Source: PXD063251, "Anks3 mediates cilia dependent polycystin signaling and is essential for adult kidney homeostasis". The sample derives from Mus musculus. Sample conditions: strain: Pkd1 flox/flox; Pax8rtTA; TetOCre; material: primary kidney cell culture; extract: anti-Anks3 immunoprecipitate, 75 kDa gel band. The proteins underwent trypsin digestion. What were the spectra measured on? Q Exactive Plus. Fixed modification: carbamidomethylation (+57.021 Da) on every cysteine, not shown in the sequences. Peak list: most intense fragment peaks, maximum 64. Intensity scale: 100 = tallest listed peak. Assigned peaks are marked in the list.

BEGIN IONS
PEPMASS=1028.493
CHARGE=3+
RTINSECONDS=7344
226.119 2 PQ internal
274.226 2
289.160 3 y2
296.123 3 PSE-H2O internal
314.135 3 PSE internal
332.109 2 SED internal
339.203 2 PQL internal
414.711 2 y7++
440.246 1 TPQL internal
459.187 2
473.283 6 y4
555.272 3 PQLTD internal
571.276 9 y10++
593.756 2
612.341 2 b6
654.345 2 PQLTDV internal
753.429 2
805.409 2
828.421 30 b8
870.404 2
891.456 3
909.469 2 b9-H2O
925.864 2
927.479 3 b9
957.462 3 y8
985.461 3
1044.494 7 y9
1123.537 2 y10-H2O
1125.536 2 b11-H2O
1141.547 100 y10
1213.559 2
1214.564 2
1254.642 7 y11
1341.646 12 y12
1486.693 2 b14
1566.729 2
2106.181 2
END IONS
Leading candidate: ATTPQLTDVSEDLDQQSLPSEPEEALNR [fairly high]
Modifications: none
Monoisotopic mass: 3082.4578 Da
Intensity explained: 89%
Bonds covered: 12 of 27
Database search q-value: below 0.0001
Organism: Mus musculus
Residues the ladder does not order: A1-L6, T7-D8, S10-D14, P22-E24, A25-L26, N27-R28